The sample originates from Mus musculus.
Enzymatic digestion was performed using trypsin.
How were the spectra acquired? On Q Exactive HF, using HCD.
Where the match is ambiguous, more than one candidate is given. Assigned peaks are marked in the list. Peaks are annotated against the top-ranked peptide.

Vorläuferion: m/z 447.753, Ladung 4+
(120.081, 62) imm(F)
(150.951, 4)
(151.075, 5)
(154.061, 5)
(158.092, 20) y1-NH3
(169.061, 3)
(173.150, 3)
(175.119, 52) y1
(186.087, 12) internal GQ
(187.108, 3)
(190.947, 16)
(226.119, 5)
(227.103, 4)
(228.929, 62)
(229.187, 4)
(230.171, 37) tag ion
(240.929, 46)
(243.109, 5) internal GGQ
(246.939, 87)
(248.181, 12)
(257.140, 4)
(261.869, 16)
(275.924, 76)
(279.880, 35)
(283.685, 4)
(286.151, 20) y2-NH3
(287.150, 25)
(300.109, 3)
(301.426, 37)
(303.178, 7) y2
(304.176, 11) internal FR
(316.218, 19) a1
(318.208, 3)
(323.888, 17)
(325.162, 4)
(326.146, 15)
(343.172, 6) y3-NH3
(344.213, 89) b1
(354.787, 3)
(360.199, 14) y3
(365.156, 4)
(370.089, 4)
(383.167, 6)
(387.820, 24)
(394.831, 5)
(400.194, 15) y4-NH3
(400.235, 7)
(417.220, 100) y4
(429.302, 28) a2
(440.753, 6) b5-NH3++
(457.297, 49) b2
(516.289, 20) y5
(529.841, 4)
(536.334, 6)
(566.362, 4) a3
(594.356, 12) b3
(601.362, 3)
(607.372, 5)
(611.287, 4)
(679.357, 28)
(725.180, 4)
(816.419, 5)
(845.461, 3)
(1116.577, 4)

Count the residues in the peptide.
It contains 13 residues.

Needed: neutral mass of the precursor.
M = (m/z − 1.00728) × 4 = 1786.983 Da.

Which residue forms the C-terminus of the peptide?
Arginine [R].

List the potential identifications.
[TMT6plex]-NLHFRLFDVGGQR
Estimated confidence: 0.99

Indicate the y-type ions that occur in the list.
y1, y2, y3, y4 and y5.